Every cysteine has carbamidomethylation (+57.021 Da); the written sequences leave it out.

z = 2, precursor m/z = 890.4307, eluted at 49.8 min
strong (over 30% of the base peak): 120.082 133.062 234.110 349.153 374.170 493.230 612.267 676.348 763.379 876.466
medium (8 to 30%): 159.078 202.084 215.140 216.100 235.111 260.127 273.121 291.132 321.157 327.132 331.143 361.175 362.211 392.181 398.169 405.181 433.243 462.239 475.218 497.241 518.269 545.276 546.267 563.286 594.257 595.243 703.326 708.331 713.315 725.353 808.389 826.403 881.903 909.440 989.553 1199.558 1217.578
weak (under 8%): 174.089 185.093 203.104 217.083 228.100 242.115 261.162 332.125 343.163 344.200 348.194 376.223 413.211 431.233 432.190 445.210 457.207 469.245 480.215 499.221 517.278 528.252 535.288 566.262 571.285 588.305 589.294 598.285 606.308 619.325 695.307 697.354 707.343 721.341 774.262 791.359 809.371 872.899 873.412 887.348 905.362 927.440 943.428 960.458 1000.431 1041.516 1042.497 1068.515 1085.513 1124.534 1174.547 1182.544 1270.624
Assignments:
133.062 → y1 +N
234.110 → y2 +T
291.132 → y3 +G
392.181 → y4 +T
493.230 → y5 +T
606.308 → y6 +I
721.341 → y7 +D
1217.578 → y12
202.084 → b2 +NS
349.153 → b3 +F
462.239 → b4 +L
563.286 → b5 +T
960.458 → b9
1174.547 → b11 +VD
216.100 → y2-H2O
217.083 → y2-NH3
273.121 → y3-H2O
374.170 → y4-H2O
475.218 → y5-H2O
588.305 → y6-H2O
589.294 → y6-NH3
703.326 → y7-H2O
1199.558 → y12-H2O
331.143 → b3-H2O
332.125 → b3-NH3
445.210 → b4-NH3
545.276 → b5-H2O
943.428 → b9-NH3
1041.516 → b10-H2O
1042.497 → b10-NH3
174.089 → a2
321.157 → a3
535.288 → a5
159.078 → internal-TG
185.093 → internal-TT-H2O
203.104 → internal-TT
215.140 → internal-LT
235.111 → internal-SF
242.115 → internal-TTG-H2O
260.127 → internal-TTG
261.162 → internal-FL
327.132 → internal-PDN
344.200 → internal-FLT-H2O
348.194 → internal-SFL
361.175 → internal-TTGT
362.211 → internal-FLT
398.169 → internal-PDNA
497.241 → internal-PDNAV
612.267 → internal-PDNAVD
120.082 → immonium F
Top hit: NSFLTPDNAVDITTGTN
Assignment confidence: confident, 99%
Other contenders: nothing close
Modified residues: none
Mass error: +8.2 ppm
Matched intensity: 60%
Protein match: Zinc finger and BTB domain-containing protein 39 (ZBTB39, O15060)
Protein positions: 258-274
Taxon: Homo sapiens
Observed mass: 1778.847 Da
Order not fixed by the main ion series: N1-S2, P6-A9

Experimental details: Sample: Homo sapiens. Peptide fragmentation: HCD.